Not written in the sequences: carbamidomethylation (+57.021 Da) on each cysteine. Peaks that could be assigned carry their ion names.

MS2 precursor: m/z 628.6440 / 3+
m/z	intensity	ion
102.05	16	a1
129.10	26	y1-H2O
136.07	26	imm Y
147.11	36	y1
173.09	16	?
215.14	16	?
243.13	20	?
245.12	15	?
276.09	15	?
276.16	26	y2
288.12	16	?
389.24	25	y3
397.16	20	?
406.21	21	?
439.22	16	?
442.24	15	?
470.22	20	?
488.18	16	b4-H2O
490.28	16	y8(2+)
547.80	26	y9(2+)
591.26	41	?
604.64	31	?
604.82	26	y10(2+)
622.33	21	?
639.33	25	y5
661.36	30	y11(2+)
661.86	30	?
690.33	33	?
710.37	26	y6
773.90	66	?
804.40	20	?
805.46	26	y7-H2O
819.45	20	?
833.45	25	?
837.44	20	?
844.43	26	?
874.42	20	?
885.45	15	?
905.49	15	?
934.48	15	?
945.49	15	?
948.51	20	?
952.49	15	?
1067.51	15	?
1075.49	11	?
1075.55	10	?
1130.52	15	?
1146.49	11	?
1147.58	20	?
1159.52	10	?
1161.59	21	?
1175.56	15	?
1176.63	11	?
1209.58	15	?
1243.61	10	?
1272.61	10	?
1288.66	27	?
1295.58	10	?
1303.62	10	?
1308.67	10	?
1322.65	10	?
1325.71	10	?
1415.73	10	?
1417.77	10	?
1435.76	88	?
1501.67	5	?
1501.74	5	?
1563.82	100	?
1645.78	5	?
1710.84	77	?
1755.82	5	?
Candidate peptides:
1) ETM(+15.99)QGLNDRLASYLEK 95%
Calculated mass: 1882.9095 Da
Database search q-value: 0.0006

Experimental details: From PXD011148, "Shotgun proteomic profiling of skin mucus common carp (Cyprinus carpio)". Origin (species): Cyprinus carpio. Recorded for this sample: material: skin mucus; treatment: Ichthyophthirius multifiliis exposure by cohabitation; time: 1 day post-exposure; group: exposed 1 day. The protease used was trypsin. Spectrometer: TripleTOF 5600.